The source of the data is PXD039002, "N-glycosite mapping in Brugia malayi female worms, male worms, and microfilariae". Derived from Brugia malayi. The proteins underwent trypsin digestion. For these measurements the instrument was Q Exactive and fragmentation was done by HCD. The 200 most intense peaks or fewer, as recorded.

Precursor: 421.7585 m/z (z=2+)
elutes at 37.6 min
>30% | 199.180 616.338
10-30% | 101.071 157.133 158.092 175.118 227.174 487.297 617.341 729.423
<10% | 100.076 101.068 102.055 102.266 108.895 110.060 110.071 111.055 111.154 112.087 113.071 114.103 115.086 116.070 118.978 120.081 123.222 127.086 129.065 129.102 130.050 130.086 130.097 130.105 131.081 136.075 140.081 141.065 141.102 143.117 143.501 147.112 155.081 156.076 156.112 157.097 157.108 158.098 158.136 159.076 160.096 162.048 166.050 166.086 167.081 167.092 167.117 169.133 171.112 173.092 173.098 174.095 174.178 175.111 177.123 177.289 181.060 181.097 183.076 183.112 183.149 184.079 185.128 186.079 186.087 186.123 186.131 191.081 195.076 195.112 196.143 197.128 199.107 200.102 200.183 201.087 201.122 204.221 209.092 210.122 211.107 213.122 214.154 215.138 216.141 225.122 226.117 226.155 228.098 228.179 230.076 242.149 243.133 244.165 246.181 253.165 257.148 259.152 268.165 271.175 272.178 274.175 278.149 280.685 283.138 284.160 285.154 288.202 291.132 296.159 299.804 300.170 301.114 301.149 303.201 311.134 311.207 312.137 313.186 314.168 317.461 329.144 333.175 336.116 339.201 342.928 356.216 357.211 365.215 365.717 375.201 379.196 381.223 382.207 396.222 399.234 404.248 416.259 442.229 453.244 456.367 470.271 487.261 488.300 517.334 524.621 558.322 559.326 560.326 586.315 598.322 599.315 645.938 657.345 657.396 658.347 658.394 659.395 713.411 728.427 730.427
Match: LIEAQIR (0.99)
Modified residues: none; Elemental formula: C37H67N11O11; Theoretical neutral mass: 841.5022 Da; Precursor error: +0.3 ppm; Intensity explained: 66%; Bond coverage: 6 of 6; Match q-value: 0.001
Annotation:
y1: 175.118
y2: 288.202
y3: 416.259
y4: 487.297
y5: 616.338
y6: 729.423
y6++: 365.215
b2: 227.174
b3: 356.216
y1-H2O: 157.108
y1-NH3: 158.092
y2-NH3: 271.175
y3-NH3: 399.234
y4-NH3: 470.271
y5-H2O: 598.322
y5-NH3: 599.315
a2: 199.180
internal EA-CO: 173.092
internal EA-H2O: 183.076
internal AQ: 200.102
internal EA: 201.087
internal QI-CO: 214.154
internal IE-CO: 215.138
internal IE-H2O: 225.122
internal QI: 242.149
internal IE: 243.133
internal IEA-H2O: 296.159
internal EAQ-H2O: 311.134
internal AQI: 313.186
internal IEA: 314.168
internal EAQ: 329.144
internal IEAQ: 442.229
Q immonium: 101.071
E immonium: 102.055
R-NH3 immonium: 112.087
internal EA-CO 13C: 174.095
internal EA-H2O 13C: 184.079
a2 13C: 200.183
internal IE-CO 13C: 216.141
b2 13C: 228.179
y2-NH3 13C: 272.178
internal EAQ-H2O 13C: 312.137
y6++ 13C: 365.717
y4 13C: 488.300
y5 13C: 617.341
y6 13C: 730.427